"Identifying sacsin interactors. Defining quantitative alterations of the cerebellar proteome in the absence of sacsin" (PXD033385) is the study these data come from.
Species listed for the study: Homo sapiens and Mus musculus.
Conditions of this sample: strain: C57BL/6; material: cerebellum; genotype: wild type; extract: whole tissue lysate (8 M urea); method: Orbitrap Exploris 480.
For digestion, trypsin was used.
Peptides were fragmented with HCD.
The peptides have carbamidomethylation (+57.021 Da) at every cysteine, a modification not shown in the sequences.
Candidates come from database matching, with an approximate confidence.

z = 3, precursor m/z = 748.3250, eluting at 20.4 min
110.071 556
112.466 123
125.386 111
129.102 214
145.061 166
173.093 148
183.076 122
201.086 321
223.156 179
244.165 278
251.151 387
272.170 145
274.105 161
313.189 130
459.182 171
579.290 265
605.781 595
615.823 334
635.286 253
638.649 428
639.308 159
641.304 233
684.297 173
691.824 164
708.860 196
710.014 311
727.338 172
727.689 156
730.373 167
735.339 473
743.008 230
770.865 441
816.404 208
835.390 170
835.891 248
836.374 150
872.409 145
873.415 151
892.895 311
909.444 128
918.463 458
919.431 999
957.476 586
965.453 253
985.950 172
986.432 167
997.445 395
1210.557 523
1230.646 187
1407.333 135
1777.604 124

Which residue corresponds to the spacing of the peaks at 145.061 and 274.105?
A gap of 129.044 fits glutamate (E), residue mass 129.043.

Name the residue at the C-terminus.
That is arginine (R).

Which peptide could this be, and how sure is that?
1. SGENADEASTAPGHPQDGSYPR (confidence 99%)

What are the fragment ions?
110.071 → H immonium
145.061 → b2
272.170 → y2
274.105 → b3
459.182 → b5
579.290 → y5
605.781 → y11^2+
641.304 → y12^2+
691.824 → y13^2+
735.339 → y14^2+
770.865 → y15^2+
835.390 → y16^2+
835.891 → y16^2+ iso1
892.895 → y17^2+
919.431 → y8
1210.557 → y11

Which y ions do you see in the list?
y2, y5, y8, y11, y12, y13, y14, y15, y16 and y17.